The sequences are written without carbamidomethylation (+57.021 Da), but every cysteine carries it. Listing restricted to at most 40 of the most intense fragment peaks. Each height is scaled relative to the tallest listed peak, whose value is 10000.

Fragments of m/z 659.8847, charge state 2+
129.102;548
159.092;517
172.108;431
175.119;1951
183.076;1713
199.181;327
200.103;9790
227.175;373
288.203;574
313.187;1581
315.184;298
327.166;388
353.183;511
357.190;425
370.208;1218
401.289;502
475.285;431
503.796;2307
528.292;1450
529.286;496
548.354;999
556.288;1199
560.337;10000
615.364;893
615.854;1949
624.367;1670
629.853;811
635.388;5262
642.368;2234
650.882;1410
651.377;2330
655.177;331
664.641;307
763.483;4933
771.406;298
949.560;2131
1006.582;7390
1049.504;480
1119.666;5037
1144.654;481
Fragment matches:
y9^2 560.337
b2 200.103
y8 1006.582
y5 635.388
y9 1119.666
y6 763.483
p-17^2 651.377
y8^2 503.796
y7 949.560
y1 175.119
y10-17^2 615.854
b2-17 183.076
y10^2 624.367
b3 313.187
a5 528.292
p-18^2 650.882
b4 370.208
b5 556.288
y4 548.354
y10-18^2 615.364
y2 288.203
W immonium 159.092
b4-17 353.183
y3 401.289
b10 1144.654
a2 172.108
y7^2 475.285
LGW internal 357.190
LL internal 227.175
LL-28 internal 199.181
WK internal 315.184
Likeliest peptide: AQLGWKSFLLR
Probability correct: 0.99
Formula: C63H99N17O14
Theoretical neutral mass: 1317.7557 Da
Observed mass: 1317.755 Da
Order not fixed by the main ion series: none

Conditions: Peptide fragmentation: HCD. No biological sample was used; the peptides were synthesised.